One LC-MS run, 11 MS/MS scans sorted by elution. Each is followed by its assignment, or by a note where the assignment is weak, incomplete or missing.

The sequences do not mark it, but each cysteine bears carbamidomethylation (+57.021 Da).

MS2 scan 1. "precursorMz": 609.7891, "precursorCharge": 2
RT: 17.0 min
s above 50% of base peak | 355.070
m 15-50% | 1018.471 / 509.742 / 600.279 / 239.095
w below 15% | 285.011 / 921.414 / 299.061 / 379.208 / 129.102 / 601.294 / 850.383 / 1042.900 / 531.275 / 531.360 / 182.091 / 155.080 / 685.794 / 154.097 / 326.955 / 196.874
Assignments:
379.208 y3
850.383 y8
921.414 y9
1018.471 y10
509.742 y10++
182.091 b2-H2O
600.279 precursor-H2O++
Leading candidate: QAPAGGNQDGFR isolated at M+1 (strong)
Chemical formula: C50H76N18O18
Monoisotopic mass: 1216.5585 Da
Source protein: Uncharacterized protein (DDB_G0268264, Q55GV2)

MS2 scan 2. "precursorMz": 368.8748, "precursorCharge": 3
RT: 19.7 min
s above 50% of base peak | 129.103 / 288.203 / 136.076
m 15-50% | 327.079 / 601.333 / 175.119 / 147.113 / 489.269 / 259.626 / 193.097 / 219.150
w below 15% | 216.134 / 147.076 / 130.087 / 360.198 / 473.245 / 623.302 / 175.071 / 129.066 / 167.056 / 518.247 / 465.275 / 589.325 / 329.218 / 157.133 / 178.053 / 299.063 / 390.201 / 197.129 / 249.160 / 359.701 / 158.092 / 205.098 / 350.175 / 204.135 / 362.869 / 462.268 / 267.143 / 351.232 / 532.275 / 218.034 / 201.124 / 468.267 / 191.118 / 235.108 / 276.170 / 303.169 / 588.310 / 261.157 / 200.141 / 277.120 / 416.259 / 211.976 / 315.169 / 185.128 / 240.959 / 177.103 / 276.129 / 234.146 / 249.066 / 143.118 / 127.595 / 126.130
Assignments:
175.119 y1
288.203 y2
601.333 y5
465.275 y8++
175.071 b2
390.201 b4
158.092 y1-NH3
147.076 a2
362.869 precursor-NH3+++
303.169 internal SSK
329.218 internal SKI
Leading candidate: SSSKIPTDLR isolated at M+1 (very strong)
Chemical formula: C46H82N14O17
Monoisotopic mass: 1102.5982 Da
Source protein: Large ribosomal subunit protein uL29 (rpl35, Q54J23)

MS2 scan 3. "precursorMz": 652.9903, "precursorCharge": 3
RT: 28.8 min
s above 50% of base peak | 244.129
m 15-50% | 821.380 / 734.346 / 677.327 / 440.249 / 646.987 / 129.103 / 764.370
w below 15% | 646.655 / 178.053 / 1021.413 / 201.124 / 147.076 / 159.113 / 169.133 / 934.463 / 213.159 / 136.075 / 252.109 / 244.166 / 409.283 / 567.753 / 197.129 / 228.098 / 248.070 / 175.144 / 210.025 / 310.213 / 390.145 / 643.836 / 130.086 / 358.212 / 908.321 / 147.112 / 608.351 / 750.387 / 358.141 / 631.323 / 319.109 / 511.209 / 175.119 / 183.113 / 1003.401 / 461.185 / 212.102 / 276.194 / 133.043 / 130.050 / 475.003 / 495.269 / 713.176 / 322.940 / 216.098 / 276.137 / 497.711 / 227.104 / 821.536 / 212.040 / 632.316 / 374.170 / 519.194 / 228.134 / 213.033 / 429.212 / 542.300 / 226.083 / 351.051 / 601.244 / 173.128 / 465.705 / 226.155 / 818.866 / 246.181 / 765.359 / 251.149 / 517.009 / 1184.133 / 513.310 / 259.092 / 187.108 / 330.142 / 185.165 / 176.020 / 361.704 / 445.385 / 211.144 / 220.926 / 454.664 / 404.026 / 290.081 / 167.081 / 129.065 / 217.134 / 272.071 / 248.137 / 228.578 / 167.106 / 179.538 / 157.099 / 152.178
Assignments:
147.112 y1
244.166 y2
358.212 y3
495.269 y4
248.137 y4++
608.351 y5
129.103 y1-H2O
130.086 y1-NH3
226.155 y2-H2O
358.141 b3-H2O
440.249 b4-CH4SO
201.124 a2
631.323 precursor-CH4SO+++
646.655 precursor-H2O+++
646.987 precursor-NH3+++
Leading candidate: EVM[Oxidation]KPFEENDIIHNPK isolated at M+1 (moderate)

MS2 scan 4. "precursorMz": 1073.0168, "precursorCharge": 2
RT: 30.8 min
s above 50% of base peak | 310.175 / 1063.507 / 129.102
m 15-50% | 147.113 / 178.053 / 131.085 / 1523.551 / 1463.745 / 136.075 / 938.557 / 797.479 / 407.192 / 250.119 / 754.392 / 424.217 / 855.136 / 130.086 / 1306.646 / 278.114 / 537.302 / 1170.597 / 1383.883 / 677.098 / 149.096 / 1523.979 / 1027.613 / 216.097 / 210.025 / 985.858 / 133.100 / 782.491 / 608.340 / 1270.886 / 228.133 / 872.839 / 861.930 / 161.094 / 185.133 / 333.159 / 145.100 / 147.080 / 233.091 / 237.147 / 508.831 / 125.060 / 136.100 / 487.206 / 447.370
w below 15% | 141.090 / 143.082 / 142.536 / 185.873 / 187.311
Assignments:
147.113 y1
310.175 y2
424.217 y3
537.302 y4
608.340 y5
1306.646 y11
129.102 y1-H2O
130.086 y1-NH3
407.192 y3-NH3
161.094 a2
1063.507 precursor-NH3++
136.075 Imm-Y
Leading candidate: TSTNYNGVHTQFNAALNYK isolated at M+2 (strong)
Chemical formula: C94H139N27O31
Monoisotopic mass: 2142.0130 Da
Source protein: Discoidin-1 subunit D (dscD-1, P02888)

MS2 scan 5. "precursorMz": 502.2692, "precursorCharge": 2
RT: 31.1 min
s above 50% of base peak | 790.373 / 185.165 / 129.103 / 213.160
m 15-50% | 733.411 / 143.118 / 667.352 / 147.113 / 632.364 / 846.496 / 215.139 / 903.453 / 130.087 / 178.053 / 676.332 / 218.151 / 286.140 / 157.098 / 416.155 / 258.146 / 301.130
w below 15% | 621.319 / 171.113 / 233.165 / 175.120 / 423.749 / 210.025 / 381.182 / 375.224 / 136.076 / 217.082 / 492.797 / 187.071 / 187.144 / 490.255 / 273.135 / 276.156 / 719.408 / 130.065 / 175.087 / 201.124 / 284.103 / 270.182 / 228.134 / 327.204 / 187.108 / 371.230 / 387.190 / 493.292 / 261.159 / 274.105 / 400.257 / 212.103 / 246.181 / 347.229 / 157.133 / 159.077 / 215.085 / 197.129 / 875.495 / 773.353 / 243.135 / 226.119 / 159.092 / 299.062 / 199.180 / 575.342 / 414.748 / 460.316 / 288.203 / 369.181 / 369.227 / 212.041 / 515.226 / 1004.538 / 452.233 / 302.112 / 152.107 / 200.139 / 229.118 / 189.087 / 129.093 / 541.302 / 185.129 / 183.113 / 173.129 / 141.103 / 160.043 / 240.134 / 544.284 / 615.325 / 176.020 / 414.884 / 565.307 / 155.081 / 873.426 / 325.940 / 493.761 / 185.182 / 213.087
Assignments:
147.113 y1
276.156 y2
375.224 y3
490.255 y4
676.332 y5
790.373 y6
903.453 y7
452.233 y7++
213.160 b2
327.204 b3
129.103 y1-H2O
130.087 y1-NH3
258.146 y2-H2O
773.353 y6-NH3
185.165 a2
416.155 internal NWD
515.226 internal NWDV
159.092 Imm-W
Leading candidate: VLNWDVEK isolated at M+1 (very strong)
Chemical formula: C46H71N11O14
Monoisotopic mass: 1001.5182 Da
Source protein: Calcium-binding protein 2 (cbp2, P54653)

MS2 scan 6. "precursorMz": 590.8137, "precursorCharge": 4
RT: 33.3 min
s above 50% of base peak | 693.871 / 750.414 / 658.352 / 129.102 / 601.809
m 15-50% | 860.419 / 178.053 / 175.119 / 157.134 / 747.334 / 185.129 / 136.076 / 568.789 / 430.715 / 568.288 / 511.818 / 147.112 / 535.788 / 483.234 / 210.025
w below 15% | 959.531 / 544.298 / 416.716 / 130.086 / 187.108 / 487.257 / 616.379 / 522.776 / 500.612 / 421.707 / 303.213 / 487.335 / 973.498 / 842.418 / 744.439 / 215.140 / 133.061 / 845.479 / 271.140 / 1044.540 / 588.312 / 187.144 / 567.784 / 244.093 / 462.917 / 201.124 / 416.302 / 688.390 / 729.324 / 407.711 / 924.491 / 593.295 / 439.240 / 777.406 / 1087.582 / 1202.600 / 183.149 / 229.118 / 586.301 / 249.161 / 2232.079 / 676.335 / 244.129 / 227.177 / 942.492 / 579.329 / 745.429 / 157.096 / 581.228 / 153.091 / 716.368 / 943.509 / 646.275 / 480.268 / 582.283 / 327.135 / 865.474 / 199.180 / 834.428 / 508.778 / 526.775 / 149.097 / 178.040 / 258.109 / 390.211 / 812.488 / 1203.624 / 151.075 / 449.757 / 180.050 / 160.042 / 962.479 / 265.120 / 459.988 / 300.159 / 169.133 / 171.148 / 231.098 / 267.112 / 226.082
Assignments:
175.119 y1
303.213 y2
416.302 y3
487.335 y4
616.379 y5
744.439 y6
845.479 y7
959.531 y8
480.268 y8++
1087.582 y9
544.298 y9++
1202.600 y10
601.809 y10++
658.352 y11++
439.240 y11+++
693.871 y12++
462.917 y12+++
750.414 y13++
500.612 y13+++
747.334 b6
860.419 b7
430.715 b7++
973.498 b8
487.257 b8++
1044.540 b9
522.776 b9++
942.492 y8-NH3
535.788 y9-NH3++
593.295 y10-NH3++
729.324 b6-H2O
842.418 b7-H2O
421.707 b7-H2O++
586.301 precursor-NH3++++
157.134 internal IA-CO
185.129 internal IA
187.144 internal TI-CO
199.180 internal II-CO
201.124 internal LD-CO
215.140 internal TI
227.177 internal II
229.118 internal LD
231.098 internal ET
244.093 internal DQ
258.109 internal QE
Leading candidate: MKQEETIIALDQNTQEALKR isolated at M+1 (very strong)
Chemical formula: C99H171N29O35S
Monoisotopic mass: 2358.2213 Da
Source protein: Nuclear pore complex protein nup54 (nup54, Q55BX5)

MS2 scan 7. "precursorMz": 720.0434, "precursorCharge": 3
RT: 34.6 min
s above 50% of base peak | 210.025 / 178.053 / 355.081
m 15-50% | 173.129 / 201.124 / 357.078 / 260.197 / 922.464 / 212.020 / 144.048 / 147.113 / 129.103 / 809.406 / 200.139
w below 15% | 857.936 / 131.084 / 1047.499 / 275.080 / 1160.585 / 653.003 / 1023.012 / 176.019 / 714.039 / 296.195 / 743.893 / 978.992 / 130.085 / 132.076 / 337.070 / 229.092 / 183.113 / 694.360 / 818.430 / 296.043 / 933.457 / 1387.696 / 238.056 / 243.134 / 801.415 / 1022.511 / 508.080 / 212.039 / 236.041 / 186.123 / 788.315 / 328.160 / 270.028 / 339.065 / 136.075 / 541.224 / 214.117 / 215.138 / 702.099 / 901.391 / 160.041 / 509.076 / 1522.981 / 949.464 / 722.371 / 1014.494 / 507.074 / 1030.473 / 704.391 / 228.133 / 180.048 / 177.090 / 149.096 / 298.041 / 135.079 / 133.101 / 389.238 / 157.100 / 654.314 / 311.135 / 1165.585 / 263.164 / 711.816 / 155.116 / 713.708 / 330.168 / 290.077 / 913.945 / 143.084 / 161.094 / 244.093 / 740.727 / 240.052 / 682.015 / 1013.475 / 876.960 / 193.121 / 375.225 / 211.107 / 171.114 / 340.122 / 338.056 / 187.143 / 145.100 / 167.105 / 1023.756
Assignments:
147.113 y1
260.197 y2
375.225 y3
704.391 y7
818.430 y8
933.457 y9
1047.499 y10
1160.585 y11
1387.696 y13
694.360 y13++
743.893 y14++
857.936 y16++
922.464 y17++
978.992 y18++
653.003 y18+++
1022.511 y19++
682.015 y19+++
201.124 b2
949.464 b18++
129.103 y1-H2O
130.085 y1-NH3
801.415 y8-NH3
1030.473 y10-NH3
913.945 y17-NH3++
183.113 b2-H2O
296.195 b3-H2O
654.314 b6-NH3
173.129 a2
713.708 precursor-H2O+++
714.039 precursor-NH3+++
328.160 internal NNV
1023.012 y19++ M+1
Leading candidate: LSLENNVNILNDNGSGKDIK isolated at M+1 (very strong)
Chemical formula: C90H153N27O34
Monoisotopic mass: 2156.1073 Da
Source protein: WD40-like domain-containing protein (DDB_G0289701, Q54H52)

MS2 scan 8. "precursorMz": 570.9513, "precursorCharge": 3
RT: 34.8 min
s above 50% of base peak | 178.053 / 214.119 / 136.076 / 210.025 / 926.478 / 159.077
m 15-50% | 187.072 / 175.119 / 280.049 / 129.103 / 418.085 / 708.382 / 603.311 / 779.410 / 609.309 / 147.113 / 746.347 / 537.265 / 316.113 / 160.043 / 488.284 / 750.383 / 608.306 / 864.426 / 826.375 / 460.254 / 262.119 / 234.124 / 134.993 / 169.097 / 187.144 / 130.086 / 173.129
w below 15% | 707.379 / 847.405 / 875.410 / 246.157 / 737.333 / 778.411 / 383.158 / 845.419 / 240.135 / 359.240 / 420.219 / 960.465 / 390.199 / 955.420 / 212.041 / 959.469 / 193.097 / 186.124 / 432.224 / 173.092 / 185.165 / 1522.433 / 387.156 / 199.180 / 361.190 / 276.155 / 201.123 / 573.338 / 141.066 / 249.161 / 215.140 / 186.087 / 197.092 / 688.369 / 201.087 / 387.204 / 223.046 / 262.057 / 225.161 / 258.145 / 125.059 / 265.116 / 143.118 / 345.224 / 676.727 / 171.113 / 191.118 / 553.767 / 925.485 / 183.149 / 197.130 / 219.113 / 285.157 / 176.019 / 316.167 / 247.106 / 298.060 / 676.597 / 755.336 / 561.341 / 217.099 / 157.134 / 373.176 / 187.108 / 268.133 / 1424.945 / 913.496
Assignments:
175.119 y1
246.157 y2
359.240 y3
488.284 y4
603.311 y5
750.383 y6
864.426 y7
316.167 b6++
746.347 b7
845.419 b8
959.469 b9
553.767 b10++
847.405 y7-NH3
960.465 b9 M+1
Leading candidate: KMNVSADVNFDELAR isolated at M+2 (strong)
Chemical formula: C72H117N21O25S
Monoisotopic mass: 1707.8250 Da
Source protein: 26S proteasome regulatory subunit 6A homolog (psmC3, Q54PN7)

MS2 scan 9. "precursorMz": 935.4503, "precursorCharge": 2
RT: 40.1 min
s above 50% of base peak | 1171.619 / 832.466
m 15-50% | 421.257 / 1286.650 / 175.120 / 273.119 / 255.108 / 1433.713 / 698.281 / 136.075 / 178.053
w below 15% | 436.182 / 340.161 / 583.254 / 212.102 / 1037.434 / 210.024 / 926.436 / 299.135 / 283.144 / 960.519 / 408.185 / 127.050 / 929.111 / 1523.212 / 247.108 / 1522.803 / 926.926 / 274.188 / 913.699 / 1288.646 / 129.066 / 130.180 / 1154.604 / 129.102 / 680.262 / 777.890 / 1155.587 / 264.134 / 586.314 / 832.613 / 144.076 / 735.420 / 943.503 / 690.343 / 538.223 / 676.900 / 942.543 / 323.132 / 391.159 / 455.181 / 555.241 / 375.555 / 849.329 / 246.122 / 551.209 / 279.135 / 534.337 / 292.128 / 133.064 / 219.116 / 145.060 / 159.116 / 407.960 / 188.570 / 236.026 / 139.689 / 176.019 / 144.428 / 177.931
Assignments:
175.120 y1
274.188 y2
421.257 y3
534.337 y4
735.420 y6
832.466 y7
960.519 y8
1171.619 y10
586.314 y10++
1286.650 y11
1433.713 y12
145.060 b2
273.119 b3
436.182 b4
583.254 b5
698.281 b6
1037.434 b9
943.503 y8-NH3
1154.604 y10-NH3
127.050 b2-H2O
255.108 b3-H2O
680.262 b6-H2O
408.185 a4
926.436 precursor-NH3++
212.102 internal PN
264.134 internal QY-CO
292.128 internal QY
299.135 internal PNS
340.161 internal PNQ
136.075 Imm-Y
Leading candidate: GSQYFDPNQPNSIFVR isolated at M+1 (very strong)
Chemical formula: C84H121N23O26
Monoisotopic mass: 1867.8853 Da
Source protein: WD40 repeat-containing protein (rae1, Q54QH0)

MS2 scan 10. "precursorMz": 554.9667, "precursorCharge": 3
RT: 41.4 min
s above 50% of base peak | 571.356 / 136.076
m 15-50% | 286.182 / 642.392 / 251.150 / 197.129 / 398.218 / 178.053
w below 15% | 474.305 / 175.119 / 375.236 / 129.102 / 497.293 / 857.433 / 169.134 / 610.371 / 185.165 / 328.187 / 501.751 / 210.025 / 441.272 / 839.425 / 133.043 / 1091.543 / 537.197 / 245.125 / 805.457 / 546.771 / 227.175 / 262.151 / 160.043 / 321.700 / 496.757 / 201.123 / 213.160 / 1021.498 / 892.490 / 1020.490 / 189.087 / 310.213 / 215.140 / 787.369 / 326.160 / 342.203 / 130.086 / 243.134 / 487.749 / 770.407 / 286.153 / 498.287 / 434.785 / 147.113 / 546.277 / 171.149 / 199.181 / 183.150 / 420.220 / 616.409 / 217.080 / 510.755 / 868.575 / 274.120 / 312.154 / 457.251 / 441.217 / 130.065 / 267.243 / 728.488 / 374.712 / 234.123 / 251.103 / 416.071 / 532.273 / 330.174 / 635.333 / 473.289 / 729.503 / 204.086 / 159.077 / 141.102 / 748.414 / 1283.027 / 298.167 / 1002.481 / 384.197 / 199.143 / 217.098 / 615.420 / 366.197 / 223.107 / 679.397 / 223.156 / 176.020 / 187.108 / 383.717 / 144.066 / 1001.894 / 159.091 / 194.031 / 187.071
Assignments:
175.119 y1
262.151 y2
375.236 y3
474.305 y4
571.356 y5
286.182 y5++
642.392 y6
321.700 y6++
805.457 y7
892.490 y8
251.150 b2
398.218 b3
497.293 b4
610.371 b5
770.407 b6
857.433 b7
1020.490 b8
510.755 b8++
1091.543 b9
546.277 b9++
245.125 y2-NH3
839.425 b7-H2O
420.220 b7-H2O++
1002.481 b8-H2O
501.751 b8-H2O++
635.333 b11-H2O++
223.156 a2
169.134 internal PV-CO
185.165 internal VL-CO
197.129 internal PV
201.123 internal IS
213.160 internal VL
223.107 internal SY-CO
251.103 internal SY
274.120 internal LC
310.213 internal PVI
133.043 Imm-C(cam)
136.076 Imm-Y
1021.498 b8 M+1
Leading candidate: LHFVLCSYAPVISR isolated at M+1 (very strong)
Chemical formula: C77H120N20O19S
Monoisotopic mass: 1660.8759 Da
Source protein: Tubulin alpha chain (tubA, P32255)

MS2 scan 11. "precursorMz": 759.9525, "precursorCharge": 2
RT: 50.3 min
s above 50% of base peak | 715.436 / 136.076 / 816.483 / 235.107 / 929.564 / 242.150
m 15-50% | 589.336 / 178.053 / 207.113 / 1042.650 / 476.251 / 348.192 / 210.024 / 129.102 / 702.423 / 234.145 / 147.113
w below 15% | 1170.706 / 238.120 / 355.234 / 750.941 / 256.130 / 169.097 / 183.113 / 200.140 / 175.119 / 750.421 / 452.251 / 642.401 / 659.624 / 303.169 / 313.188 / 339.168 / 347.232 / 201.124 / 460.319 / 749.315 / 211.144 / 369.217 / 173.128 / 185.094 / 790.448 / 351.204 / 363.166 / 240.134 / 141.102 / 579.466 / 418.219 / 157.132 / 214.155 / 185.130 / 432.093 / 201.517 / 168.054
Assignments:
147.113 y1
234.145 y2
347.232 y3
460.319 y4
715.436 y7
816.483 y8
929.564 y9
1042.650 y10
1170.706 y11
642.401 y12++
235.107 b2
348.192 b3
476.251 b4
589.336 b5
702.423 b6
129.102 y1-H2O
207.113 a2
750.941 precursor-NH3++
141.102 internal PA-CO
157.132 internal AI-CO
169.097 internal PA
173.128 internal SI-CO
183.113 internal SI-H2O
185.130 internal AI
201.124 internal SI
214.155 internal IQ-CO
238.120 internal PAS-H2O
242.150 internal IQ
256.130 internal PAS
313.188 internal AIQ
355.234 internal IQL
369.217 internal PASI
136.076 Imm-Y
Leading candidate: YAIQLLTPASILSK isolated at M+1 (very strong)
Chemical formula: C71H120N16O20
Monoisotopic mass: 1516.8865 Da
Source protein: RuvB-like helicase (rvb1, Q54C28)

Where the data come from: The specimen is from Dictyostelium discoideum. Conditions of this sample: strain: AX3; genotype: wild type; treatment: immunoprecipitation with anti-O-Ser-fucose antibody; extract: anti-FOS immunoprecipitate. Proteins were cut into peptides with trypsin. Acquired on Q Exactive Plus with HCD.